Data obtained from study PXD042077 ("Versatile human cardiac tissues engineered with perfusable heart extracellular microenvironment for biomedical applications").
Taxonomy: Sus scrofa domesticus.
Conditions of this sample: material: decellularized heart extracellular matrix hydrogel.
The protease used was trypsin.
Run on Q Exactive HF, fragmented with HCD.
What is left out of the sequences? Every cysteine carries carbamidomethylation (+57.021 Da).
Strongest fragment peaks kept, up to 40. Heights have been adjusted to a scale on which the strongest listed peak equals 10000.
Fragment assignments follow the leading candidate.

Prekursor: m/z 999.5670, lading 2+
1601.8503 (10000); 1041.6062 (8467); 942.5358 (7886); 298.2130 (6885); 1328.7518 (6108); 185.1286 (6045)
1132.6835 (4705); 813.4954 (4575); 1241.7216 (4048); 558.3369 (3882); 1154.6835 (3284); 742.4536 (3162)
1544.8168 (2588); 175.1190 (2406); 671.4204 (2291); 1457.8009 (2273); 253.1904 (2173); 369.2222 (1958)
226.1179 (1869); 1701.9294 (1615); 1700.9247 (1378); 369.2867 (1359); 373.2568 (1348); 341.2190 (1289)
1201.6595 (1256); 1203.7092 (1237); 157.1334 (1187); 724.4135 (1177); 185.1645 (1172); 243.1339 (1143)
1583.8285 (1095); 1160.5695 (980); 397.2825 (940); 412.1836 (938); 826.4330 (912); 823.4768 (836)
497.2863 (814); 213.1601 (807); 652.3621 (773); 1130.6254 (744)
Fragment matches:
175.1190  y1 +R
373.2568  y3 +VV
558.3369  y5 +GQ
671.4204  y6 +L
742.4536  y7 +A
813.4954  y8 +A
942.5358  y9 +Q[Deamidated]
1041.6062  y10 +V
1154.6835  y11 +L
1241.7216  y12 +S
1328.7518  y13 +S
1457.8009  y14 +E
1544.8168  y15 +S
1601.8503  y16 +G
1700.9247  y17 +V
185.1286  b2 +IA
298.2130  b3 +L
397.2825  b4 +V
1583.8285  y16-H2O
652.3621  b7-H2O
826.4330  b9-H2O
157.1334  a2
369.2867  a4
185.1645  int LV-CO
213.1601  int LV
341.2190  int ALVG
1701.9294  y17 isotope
Peptide: IALVGSESSLVQ[Deamidated]AALGQVVR [very high]
Mods: deamidation on Q12
Molecular formula: C87H152N24O29
Precursor error: +1.9 ppm
Share of listed intensity explained: 82%
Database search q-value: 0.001
Stretches of unproven order: I1-A2, G16-Q17